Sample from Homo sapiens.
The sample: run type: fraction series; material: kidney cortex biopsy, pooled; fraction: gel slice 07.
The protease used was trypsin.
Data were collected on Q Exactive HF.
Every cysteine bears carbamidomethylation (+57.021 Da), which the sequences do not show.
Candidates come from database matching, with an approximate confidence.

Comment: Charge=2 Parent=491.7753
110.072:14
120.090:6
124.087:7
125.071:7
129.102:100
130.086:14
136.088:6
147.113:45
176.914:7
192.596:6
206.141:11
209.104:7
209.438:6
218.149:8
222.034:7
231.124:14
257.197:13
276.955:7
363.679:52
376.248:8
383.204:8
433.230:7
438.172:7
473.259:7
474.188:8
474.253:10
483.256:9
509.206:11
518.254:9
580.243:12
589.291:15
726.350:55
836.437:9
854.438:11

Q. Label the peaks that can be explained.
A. 147.113 y1 | 218.149 y2 | 518.254 y5 | 589.291 y6 | 726.350 y7 | 363.679 y7++ | 854.438 y8 | 257.197 b2 | 383.204 b7++ | 836.437 b8 | 129.102 y1-H2O | 130.086 y1-NH3 | 376.248 b3-H2O | 483.256 precursor-NH3++ | 209.104 int. HA | 438.172 int. HADN | 110.072 H immonium

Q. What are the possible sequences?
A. KKHADNAAK
Reliability: 0.99
Other possibilities: none

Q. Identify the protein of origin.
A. Arf-GAP with SH3 domain, ANK repeat and PH domain-containing protein 2 (ASAP2, O43150), residues 538 to 546.

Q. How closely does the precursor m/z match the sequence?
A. The m/z should be 491.7751 in theory, so the error is +0.5 ppm.

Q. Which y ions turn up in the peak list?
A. y1, y2, y5, y6, y7 and y8.

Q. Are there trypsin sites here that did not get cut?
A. Missed sites: 2, after K1 and K2.